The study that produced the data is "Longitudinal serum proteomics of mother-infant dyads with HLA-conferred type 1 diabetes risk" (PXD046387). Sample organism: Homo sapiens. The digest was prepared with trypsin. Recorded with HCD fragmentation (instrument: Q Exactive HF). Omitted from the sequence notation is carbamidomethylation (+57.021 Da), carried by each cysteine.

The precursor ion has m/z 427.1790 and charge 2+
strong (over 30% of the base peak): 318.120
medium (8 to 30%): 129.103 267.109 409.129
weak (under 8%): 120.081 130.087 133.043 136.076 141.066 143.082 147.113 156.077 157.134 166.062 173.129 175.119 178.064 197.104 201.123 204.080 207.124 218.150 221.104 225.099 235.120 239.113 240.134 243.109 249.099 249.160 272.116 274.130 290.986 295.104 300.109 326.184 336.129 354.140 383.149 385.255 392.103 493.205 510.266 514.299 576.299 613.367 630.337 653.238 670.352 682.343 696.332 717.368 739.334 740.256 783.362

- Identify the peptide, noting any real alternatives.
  {"LSCSYSH": "probable"}

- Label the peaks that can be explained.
  imm(C(cam)) 133.043, imm(Y) 136.076, y1+ 156.077, a2+ 173.129, b2+ 201.123, y2-H2O+ 225.099, y2+ 243.109, y5-H2O++ 318.120, y4+ 493.205, y5+ 653.238

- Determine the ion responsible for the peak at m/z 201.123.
  m/z 201.123 is b2+: the first 2 residues (LS), charge 1+.

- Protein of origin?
  C4b-binding protein alpha chain (C4BPA, P04003), residues 466 to 472.